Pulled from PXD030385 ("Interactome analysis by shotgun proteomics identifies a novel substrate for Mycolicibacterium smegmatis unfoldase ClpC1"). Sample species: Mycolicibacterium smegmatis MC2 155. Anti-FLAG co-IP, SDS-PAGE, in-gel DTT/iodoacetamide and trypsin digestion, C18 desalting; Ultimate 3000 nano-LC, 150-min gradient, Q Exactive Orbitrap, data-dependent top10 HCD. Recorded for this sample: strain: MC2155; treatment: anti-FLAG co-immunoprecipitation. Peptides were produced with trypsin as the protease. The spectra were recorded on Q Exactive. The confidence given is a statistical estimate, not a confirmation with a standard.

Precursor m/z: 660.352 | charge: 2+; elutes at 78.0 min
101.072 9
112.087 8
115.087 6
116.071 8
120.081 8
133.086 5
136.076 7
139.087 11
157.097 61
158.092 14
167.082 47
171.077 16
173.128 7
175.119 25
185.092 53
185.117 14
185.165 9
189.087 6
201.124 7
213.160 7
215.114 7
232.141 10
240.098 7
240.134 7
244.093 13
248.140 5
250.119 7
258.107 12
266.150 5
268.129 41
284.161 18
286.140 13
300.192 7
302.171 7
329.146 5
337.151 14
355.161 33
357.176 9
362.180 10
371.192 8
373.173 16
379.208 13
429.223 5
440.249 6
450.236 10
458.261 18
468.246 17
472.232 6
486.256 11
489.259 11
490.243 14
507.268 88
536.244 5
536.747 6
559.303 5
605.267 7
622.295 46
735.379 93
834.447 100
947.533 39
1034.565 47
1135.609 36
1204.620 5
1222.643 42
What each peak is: 175.12 [y1]; 232.14 [y2]; 379.21 [y3]; 507.27 [y4]; 622.30 [y5]; 735.38 [y6]; 834.45 [y7]; 947.53 [y8]; 1034.57 [y9]; 1135.61 [y10]; 1222.64 [y11]; 185.09 [b2]; 286.14 [b3]; 373.17 [b4]; 486.26 [b5]; 158.09 [y1-17]; 215.11 [y2-17]; 362.18 [y3-17]; 489.26 [y4-18]; 490.24 [y4-17]; 605.27 [y5-17]; 559.30 [y10-18^2+]; 167.08 [b2-18]; 268.13 [b3-18]; 355.16 [b4-18]; 468.25 [b5-18]; 157.10 [a2]; 458.26 [a5]; 171.08 [internal-ST-18]; 173.13 [internal-SL-28]; 185.17 [internal-LV-28]; 189.09 [internal-ST]; 201.12 [internal-SL]; 213.16 [internal-LV]; 244.09 [internal-DQ]; 284.16 [internal-TSL-18]; 300.19 [internal-SLV]; 302.17 [internal-TSL]; 357.18 [internal-LDQ]; 101.07 [Q immonium]; 112.09 [R-17 immonium]; 120.08 [F immonium]
Assignment: PSTSLVLDQFGR, confident
Elemental formula: C58H94N16O19
Calculated mass: 1318.6881 Da
Intensity explained: 86%
Bond coverage: 11 of 11
Precursor neutral mass: 1318.689 Da
Specificity: one end was not made by the enzyme
Order not fixed by the main ion series: none